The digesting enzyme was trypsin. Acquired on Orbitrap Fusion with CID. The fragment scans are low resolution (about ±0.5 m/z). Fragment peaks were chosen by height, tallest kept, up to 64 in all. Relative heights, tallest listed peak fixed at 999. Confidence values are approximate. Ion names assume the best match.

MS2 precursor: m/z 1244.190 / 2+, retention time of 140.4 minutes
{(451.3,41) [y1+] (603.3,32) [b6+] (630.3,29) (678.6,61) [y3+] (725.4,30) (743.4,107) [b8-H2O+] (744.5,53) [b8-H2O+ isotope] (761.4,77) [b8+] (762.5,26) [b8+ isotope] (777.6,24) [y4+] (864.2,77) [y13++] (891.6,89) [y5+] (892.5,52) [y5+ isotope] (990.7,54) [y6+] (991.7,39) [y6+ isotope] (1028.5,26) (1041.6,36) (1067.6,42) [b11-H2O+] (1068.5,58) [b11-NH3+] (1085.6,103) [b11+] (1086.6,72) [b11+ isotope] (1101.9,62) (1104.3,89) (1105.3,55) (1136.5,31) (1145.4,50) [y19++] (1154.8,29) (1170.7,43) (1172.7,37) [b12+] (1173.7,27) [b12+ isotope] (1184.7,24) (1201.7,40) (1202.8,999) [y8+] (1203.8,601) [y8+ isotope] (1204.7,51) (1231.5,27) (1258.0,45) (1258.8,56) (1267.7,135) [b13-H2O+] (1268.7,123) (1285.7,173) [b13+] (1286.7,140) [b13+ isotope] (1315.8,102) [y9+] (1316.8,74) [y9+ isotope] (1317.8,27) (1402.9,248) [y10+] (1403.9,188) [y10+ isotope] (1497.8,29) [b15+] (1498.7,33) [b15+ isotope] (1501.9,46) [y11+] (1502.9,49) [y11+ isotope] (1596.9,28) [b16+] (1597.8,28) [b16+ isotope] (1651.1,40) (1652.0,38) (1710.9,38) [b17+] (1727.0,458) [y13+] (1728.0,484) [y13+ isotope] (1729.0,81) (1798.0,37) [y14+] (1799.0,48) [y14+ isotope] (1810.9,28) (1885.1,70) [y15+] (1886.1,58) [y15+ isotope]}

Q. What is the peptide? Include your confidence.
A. TPSFGISAPQVSIPDVNVNLK(tmtpro) (secure)

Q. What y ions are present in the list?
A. y1, y3, y4, y5, y6, y8, y9, y10, y11, y13, y14, y15 and y19.

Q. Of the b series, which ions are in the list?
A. b6, b8, b11, b12, b13, b15, b16 and b17.

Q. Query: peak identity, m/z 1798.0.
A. The ion at m/z 1798.0 is y14+, corresponding to the last 14 residues (APQVSIPDVNVNLK), charge 1+.